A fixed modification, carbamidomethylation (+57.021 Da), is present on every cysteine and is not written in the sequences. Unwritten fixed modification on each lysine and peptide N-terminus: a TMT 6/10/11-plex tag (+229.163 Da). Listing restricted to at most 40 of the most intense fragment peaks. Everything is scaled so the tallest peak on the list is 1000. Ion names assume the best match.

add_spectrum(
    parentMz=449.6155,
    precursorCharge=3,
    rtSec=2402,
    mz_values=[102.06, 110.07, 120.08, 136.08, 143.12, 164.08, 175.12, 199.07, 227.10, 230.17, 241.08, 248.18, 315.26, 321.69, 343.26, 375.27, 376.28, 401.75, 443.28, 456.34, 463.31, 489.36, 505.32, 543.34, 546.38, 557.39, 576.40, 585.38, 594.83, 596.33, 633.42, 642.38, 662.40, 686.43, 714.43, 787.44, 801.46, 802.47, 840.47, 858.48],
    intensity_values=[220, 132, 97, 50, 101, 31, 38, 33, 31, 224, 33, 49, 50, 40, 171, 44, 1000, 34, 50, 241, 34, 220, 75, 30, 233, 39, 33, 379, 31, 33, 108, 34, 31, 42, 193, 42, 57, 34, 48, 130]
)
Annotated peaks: 376.28 y1 +K, 489.36 y2 +L, 546.38 y3 +G, 633.42 y4 +S, 343.26 b1 +I, 456.34 b2 +L, 585.38 b3 +E, 714.43 b4 +E, 801.46 b5 +S, 858.48 b6 +G, 840.47 b6-18, 315.26 a1, 557.39 a3, 686.43 a4, 102.06 imm(E), 230.17 whole tag
Candidate peptides:
1. ILEESGLK	99%
PTMs: only the fixed ones
Calculated monoisotopic mass: 1345.8223 Da
Precursor mass error: +1.8 ppm
Cleavages seen: 7 of 7
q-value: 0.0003
Measured neutral mass: 1345.825 Da
Order taken from the database: none

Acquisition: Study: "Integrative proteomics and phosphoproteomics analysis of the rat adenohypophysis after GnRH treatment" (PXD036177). Biological source: Rattus norvegicus. The digestion used trypsin. Spectra were acquired by HCD fragmentation; the instrument was Q Exactive HF.